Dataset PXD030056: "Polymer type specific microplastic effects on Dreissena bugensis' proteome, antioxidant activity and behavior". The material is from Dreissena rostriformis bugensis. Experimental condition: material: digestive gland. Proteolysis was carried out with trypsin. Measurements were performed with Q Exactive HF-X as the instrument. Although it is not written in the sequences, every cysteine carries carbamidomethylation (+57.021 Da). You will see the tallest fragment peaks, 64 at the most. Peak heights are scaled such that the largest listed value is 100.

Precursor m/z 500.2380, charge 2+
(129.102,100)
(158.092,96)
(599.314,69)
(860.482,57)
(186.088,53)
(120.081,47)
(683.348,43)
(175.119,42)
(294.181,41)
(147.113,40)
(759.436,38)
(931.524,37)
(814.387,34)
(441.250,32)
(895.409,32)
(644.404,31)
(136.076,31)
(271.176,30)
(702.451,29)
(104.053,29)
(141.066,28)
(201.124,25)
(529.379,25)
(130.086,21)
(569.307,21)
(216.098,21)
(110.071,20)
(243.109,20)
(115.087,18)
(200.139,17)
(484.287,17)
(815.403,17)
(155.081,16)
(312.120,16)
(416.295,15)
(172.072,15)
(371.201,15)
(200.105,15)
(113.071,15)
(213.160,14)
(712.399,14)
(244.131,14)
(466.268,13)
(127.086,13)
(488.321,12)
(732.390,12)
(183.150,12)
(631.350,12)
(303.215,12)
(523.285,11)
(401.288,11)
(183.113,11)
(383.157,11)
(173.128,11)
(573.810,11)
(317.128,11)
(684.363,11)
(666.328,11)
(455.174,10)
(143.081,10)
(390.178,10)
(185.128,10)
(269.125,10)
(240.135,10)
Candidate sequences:
1) NAMNGAFFK [very strong, 99%]
Mods: none
Formula: C45H66N12O12S
Precursor mass error: -2.9 ppm
Matched intensity: 39%
Bonds covered: 6 of 8
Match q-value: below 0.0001
Protein: Delta(3,5)-Delta(2,4)-dienoyl-CoA isomerase, mitochondrial (DPMN_089060, A0A9D4KV90)
Position in protein: 55-63
Stretches of unproven order: N1-A2, G5-A6
Fragment annotation: 104.053 (immonium M); 120.081 (immonium F); 129.102 (y_1-H2O); 130.086 (y_1-NH3); 147.113 (y_1); 158.092 (a_2); 186.088 (b_2); 243.109 (internal NGA); 294.181 (y_2); 317.128 (b_3); 390.178 (internal NGAF); 441.250 (y_3); 569.307 (y_5); 666.328 (y_6-NH3); 683.348 (y_6); 814.387 (y_7)